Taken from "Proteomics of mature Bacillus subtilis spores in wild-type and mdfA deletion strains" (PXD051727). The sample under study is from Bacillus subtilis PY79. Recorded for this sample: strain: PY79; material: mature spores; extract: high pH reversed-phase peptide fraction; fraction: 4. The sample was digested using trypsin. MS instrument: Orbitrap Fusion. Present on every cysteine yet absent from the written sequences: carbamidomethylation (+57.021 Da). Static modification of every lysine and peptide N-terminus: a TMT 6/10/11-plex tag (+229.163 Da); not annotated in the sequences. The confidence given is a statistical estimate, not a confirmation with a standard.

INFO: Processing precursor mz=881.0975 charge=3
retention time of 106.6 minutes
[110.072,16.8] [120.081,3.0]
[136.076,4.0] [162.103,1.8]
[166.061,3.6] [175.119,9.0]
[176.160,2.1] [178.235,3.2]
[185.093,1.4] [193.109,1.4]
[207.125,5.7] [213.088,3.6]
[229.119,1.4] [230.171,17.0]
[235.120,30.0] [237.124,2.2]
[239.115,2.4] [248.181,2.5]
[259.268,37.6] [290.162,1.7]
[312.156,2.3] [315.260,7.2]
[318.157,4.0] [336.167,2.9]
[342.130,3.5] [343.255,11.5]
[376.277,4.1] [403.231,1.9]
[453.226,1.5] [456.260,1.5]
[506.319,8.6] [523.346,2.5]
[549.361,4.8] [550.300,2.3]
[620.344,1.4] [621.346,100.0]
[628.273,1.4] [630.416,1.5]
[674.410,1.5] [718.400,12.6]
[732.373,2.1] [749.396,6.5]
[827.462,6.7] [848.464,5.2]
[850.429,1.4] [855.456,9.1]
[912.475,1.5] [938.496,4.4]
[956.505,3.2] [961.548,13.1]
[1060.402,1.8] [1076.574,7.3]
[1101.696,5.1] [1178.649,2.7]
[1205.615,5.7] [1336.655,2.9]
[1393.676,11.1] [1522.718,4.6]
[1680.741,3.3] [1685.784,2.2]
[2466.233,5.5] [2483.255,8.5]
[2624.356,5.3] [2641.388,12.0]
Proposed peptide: IYDPHTYEGMEDLVQAFVER [0.95]; or IYDPHTYEGMEDLVAQFVER [0.05]
Two adjacent residues could be the other way round.
Elemental formula: C116[13C]4H178N27[15N]O37S | Bond coverage: 17 of 19 | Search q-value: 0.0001 | Protein's organism: Bacillus subtilis | Observed mass: 2640.271 Da | Order not fixed by the main ion series: Q15-A16, V18-E19
Peaks accounted for (top candidate):
110.072,H immonium
120.081,F immonium
136.076,Y immonium
175.119,y1
185.093,internal DP-CO
207.125,internal PH-CO
213.088,internal DP
229.119,internal DL
230.171,tag ion
235.120,internal PH
239.115,internal HT
315.260,a1
318.157,internal PHT-H2O
336.167,internal PHT
343.255,b1
403.231,y3
506.319,b2
550.300,y4
621.346,b3
628.273,internal PHTYE
718.400,b4
732.373,y6-NH3
749.396,y6
827.462,a5
848.464,y7
855.456,b5
938.496,b6-H2O
956.505,b6
961.548,y8
1076.574,y9
1205.615,y10
1336.655,y11
1393.676,y12
1522.718,y13
1680.741,b12
1685.784,y14